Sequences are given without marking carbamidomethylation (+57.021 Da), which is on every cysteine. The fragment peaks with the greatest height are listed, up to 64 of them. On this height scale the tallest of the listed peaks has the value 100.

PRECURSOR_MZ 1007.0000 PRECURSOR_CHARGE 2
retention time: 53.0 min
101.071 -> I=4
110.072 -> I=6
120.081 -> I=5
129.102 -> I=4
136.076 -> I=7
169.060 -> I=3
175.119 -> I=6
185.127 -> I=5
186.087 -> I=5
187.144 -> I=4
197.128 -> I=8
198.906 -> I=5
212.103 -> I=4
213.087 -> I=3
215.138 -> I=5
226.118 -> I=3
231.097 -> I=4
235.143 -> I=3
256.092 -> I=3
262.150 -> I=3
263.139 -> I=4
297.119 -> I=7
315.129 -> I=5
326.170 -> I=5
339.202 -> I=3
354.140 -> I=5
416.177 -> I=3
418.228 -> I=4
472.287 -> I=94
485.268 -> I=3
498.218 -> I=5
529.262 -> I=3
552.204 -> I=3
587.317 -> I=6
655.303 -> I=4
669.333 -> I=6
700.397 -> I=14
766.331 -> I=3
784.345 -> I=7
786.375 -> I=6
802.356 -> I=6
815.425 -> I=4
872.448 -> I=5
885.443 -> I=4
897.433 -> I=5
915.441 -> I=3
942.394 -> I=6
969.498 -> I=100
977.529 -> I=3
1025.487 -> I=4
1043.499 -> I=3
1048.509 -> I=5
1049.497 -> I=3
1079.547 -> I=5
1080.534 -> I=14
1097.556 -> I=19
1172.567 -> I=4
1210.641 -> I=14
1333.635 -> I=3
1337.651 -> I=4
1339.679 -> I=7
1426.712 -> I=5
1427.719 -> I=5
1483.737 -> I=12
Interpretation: LTEGQGSEIQPGDLDPLSR selected as M+1
Conf.: 0.90
Runners-up: none
Molecular formula: C84H138N24O33
Protein match: MAX gene-associated protein (MGA, Q8IWI9)
Protein positions: 294-312
Labelled peaks:
| m/z | ion |
|---|---|
| 175.119 | y1 |
| 262.150 | y2 |
| 472.287 | y4 |
| 587.317 | y5 |
| 700.397 | y6 |
| 815.425 | y7 |
| 872.448 | y8 |
| 969.498 | y9 |
| 1097.556 | y10 |
| 1210.641 | y11 |
| 1339.679 | y12 |
| 1426.712 | y13 |
| 1483.737 | y14 |
| 215.138 | b2 |
| 529.262 | b5 |
| 802.356 | b8 |
| 915.441 | b9 |
| 1043.499 | b10 |
| 1079.547 | y10-18 |
| 1080.534 | y10-17 |
| 197.128 | b2-18 |
| 326.170 | b3-18 |
| 655.303 | b7-18 |
| 784.345 | b8-18 |
| 897.433 | b9-18 |
| 1025.487 | b10-18 |
| 187.144 | a2 |
| 186.087 | internal-GQ |
| 213.087 | internal-DP |
| 226.118 | internal-QP |
| 231.097 | internal-TE |
| 297.119 | internal-EGQ-18 |
| 315.129 | internal-EGQ |
| 339.202 | internal-IQP |
| 416.177 | internal-TEGQ |
| 498.218 | internal-PGDLD |
| 101.071 | Q immonium |
| 1427.719 | y13 M+1 |

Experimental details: The origin of the sample is Homo sapiens. Recorded for this sample: strain: HEK293; material: cells; extract: total proteome; method: SILAC labelling; fraction: 13. The protease used was trypsin. Frag. method: HCD.